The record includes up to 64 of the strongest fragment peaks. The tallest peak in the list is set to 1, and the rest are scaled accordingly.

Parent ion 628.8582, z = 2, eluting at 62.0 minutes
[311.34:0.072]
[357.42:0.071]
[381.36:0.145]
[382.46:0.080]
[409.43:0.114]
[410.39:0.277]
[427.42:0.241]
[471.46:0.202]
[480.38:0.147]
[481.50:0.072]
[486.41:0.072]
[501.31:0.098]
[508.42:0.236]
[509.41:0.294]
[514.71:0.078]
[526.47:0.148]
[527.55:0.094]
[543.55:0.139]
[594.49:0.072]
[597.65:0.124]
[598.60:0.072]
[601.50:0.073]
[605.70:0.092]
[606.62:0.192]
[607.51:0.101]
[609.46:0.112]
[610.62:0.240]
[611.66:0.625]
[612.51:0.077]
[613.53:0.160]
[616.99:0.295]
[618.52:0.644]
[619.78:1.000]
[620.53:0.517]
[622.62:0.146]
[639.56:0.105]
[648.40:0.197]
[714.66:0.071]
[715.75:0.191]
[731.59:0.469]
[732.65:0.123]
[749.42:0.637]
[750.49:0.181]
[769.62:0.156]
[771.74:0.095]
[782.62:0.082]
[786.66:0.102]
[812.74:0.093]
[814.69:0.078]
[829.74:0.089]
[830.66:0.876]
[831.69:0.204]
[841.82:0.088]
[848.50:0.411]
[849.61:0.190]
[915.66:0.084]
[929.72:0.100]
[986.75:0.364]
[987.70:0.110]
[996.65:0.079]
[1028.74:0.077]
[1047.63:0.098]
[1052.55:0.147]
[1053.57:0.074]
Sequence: GNVGVVLFNFGK(+6.02) (99%)
Modifications: a heavy SILAC label on K12
Molecular formula: C53[13C]6H91N15O15
Monoisotopic mass: 1255.7020 Da
Bonds covered: 9 of 11
Protein: Deoxyuridine 5'-triphosphate nucleotidohydrolase, mitochondrial (DUT, P33316)
Protein positions: 195-206
Organism: Homo sapiens
Residues the ladder does not order: G1-N2, G11-K12
Annotation: 311.34 [b4-NH3] | 357.42 [y3] | 409.43 [b5-H2O] | 410.39 [b5-NH3] | 427.42 [b5] | 471.46 [y4] | 508.42 [b6-H2O] | 509.41 [b6-NH3] | 526.47 [b6] | 543.55 [y10++] | 601.50 [y5-NH3] | 618.52 [y5] | 619.78 [precursor-H2O++] | 639.56 [b7] | 714.66 [y6-NH3] | 731.59 [y6] | 732.65 [y6 iso1] | 769.62 [b8-NH3] | 786.66 [b8] | 830.66 [y7] | 831.69 [y7 iso1] | 929.72 [y8] | 986.75 [y9] | 987.70 [y9 iso1] | 1047.63 [b10]

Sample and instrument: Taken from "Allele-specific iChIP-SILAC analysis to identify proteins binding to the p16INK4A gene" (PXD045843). The biological material was derived from Homo sapiens. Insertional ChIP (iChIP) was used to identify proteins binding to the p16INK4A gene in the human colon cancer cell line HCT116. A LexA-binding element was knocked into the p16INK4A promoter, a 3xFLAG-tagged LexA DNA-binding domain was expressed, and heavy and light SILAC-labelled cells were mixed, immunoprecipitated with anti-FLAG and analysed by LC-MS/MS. Recorded for this sample: strain: HCT116; material: cells; treatment: anti-FLAG immunoprecipitation (iChIP of p16INK4A locus). Proteins were digested with trypsin. MS2 spectra: CID, acquired on LTQ Orbitrap Velos. The fragment scans are low resolution (about ±0.5 m/z).